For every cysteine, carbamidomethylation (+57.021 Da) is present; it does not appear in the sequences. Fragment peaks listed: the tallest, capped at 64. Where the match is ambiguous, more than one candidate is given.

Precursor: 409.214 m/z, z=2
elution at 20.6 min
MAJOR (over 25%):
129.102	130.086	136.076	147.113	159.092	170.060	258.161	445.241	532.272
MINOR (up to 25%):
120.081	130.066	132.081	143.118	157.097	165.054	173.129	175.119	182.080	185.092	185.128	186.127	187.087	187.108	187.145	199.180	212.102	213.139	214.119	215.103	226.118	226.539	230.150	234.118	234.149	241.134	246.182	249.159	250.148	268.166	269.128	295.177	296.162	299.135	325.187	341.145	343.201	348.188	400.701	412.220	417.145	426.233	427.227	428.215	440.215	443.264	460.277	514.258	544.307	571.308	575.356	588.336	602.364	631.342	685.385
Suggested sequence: WVSPNSK - 0.99
Formula: C37H56N10O11
Explained intensity: 43%
Cleavages seen: 5 of 6
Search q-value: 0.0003
Taxon: Fervidobacterium pennivorans
Order not shown by the fragments: N5-S6
Ions assigned: y1-H2O (129.102) | y1 (147.113) | immonium W (159.092) | y5 (532.272) | y4 (445.241) | y1-NH3 (130.086) | a2 (258.161) | y6 (631.342) | prec-NH3++ (400.701) | y5-H2O (514.258) | y3 (348.188) | y4-H2O++ (214.119) | int. SPN (299.135) | y4-NH3 (428.215) | y4-H2O (427.227)

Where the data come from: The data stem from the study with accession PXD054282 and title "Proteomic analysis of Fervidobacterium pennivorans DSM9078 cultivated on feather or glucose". This sample is of Fervidobacterium pennivorans DSM 9078 origin. The sample: strain: DSM 9078; genome: CP003260. Digestion protease: trypsin. The peptides were measured on Orbitrap Exploris 480.